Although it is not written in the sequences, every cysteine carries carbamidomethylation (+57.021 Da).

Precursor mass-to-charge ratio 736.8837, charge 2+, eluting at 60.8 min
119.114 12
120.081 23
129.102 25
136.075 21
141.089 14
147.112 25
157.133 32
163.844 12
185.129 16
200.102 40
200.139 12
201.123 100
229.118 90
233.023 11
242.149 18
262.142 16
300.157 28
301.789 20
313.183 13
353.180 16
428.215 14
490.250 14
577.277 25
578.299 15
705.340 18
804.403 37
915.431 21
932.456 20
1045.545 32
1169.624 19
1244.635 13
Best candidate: DLAQLQVQSDLDK 99%
Modifications: none
Monoisotopic mass: 1471.7518 Da
Precursor mass error: +0.7 ppm
From protein: Rootletin (Crocc, Q8CJ40)
Protein positions: 382-394
Species: Mus musculus
Observed mass: 1471.753 Da
Order not shown by the fragments: D1-L2, D10-L11
Ions assigned:
y1	147.11
y2	262.14
y4	490.25
y5	577.28
y6	705.34
y6 2+	353.18
y7	804.40
y8	932.46
y9	1045.55
y11	1244.64
b2	229.12
b3	300.16
b4	428.22
y1-H2O	129.10
y8-NH3	915.43
y10-H2O 2+	578.30
a2	201.12
int. LA-CO	157.13
int. LA	185.13
int. AQ	200.10
int. QL	242.15

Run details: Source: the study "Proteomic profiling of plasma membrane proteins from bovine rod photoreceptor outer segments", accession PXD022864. Organisms in this study: Bos taurus and Mus musculus. Recorded for this sample: material: retina serial section; section number: 2. Proteins were cut into peptides with trypsin. Spectra were recorded on Q Exactive HF using HCD fragmentation.